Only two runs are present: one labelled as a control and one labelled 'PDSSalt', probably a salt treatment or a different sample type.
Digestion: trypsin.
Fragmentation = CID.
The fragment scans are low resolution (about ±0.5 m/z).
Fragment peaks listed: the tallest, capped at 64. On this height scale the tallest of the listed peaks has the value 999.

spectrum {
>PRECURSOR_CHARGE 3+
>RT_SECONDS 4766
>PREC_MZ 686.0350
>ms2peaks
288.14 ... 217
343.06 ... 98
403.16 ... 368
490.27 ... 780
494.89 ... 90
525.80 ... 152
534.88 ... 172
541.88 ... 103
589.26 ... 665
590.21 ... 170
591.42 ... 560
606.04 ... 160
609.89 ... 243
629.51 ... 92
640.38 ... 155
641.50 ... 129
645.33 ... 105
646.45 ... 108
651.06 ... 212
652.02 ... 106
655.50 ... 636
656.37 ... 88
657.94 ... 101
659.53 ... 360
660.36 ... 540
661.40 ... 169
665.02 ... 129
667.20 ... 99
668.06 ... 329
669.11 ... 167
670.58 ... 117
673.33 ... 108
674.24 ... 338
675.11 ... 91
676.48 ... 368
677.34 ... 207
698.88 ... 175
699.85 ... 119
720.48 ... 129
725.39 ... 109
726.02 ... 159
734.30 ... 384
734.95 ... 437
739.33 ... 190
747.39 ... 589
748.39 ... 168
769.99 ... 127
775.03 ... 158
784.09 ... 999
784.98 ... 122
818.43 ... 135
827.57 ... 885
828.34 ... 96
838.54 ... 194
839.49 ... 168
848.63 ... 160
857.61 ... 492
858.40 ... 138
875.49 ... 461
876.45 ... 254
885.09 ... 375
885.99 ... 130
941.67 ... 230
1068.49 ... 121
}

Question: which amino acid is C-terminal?
Arginine, symbol R.

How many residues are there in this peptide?
Number of residues: 19.

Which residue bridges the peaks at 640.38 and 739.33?
The separation is 98.95, consistent with valine (V) at residue mass 99.07.

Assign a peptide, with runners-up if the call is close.
1. DKVPAEVVTEIQSAVSDLR (confidence 0.99)

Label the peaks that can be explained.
{"b15++": 784.09, "b16++": 827.57, "y4+": 490.27, "y5+": 589.26, "b12++": 655.50, "y7+": 747.39, "b11++": 591.42, "y6+": 660.36, "y16++": 857.61, "y8+": 875.49, "b14++": 734.30, "b17++": 885.09, "y3+": 403.16, "y12++": 659.53, "y8+ 13C": 876.45, "y11++": 609.89, "b18++": 941.67, "y2+": 288.14, "b8+": 838.54, "b7+": 739.33, "b13++": 698.88, "b10++": 534.88, "y5+ 13C": 590.21, "y6+ 13C": 661.40, "y7+ 13C": 748.39, "b15-H2O++": 775.03, "b6+": 640.38, "b10-H2O++": 525.80, "b16-H2O++": 818.43, "b10+": 1068.49, "b14-H2O++": 725.39, "b12-H2O++": 646.45, "y9++": 494.89}